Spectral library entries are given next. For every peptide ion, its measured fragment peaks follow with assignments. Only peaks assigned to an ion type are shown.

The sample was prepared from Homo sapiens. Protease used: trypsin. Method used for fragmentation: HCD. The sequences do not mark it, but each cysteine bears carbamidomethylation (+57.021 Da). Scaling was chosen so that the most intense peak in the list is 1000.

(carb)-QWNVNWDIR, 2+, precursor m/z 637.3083
101.071=141 "imm. Q"; 144.077=295 "a1";
158.093=31 "y1-17"; 159.092=217 "imm. W";
172.072=454 "b1"; 175.119=278 "y1";
186.123=32 "int(NV-28)"; 214.119=45 "int(NV)";
271.176=55 "y2-17"; 273.134=31 "int(WN-28)";
288.203=1000 "y2"; 301.129=93 "int(WN)";
341.124=86 "b2-17"; 358.152=30 "b2";
403.231=63 "y3"; 416.155=44 "int(NWD)";
589.309=73 "y4"; 686.325=50 "y5-17";
703.352=208 "y5"; 802.421=177 "y6";
899.437=52 "y7-17"; 916.464=203 "y7";
1085.523=46 "y8-17"; 1102.540=150 "y8"
Posterior probability: 99%

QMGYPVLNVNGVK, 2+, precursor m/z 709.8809
136.076=518 "imm. Y"; 147.114=55 "y1";
169.135=122 "int(PV-28)"; 197.130=74 "int(PV)";
232.113=125 "a2"; 242.097=98 "b2-18";
243.081=86 "b2-17"; 260.108=179 "b2";
299.119=71 "b3-18"; 300.102=78 "b3-17";
303.204=71 "y3"; 317.129=212 "b3";
417.248=93 "y4"; 424.256=51 "int(PVLN)";
452.200=70 "a4"; 462.182=153 "b4-18";
463.172=52 "b4-17"; 470.287=168 "y9(2+)";
480.195=61 "b4"; 516.316=56 "y5";
523.328=47 "int(PVLNV)"; 630.361=130 "y6";
700.874=273 "parent-18(2+)"; 743.442=234 "y7";
842.511=76 "y8"; 922.535=107 "y9-17";
939.566=1000 "y9"; 1102.629=39 "y10";
1159.652=228 "y11"
Posterior probability: 99%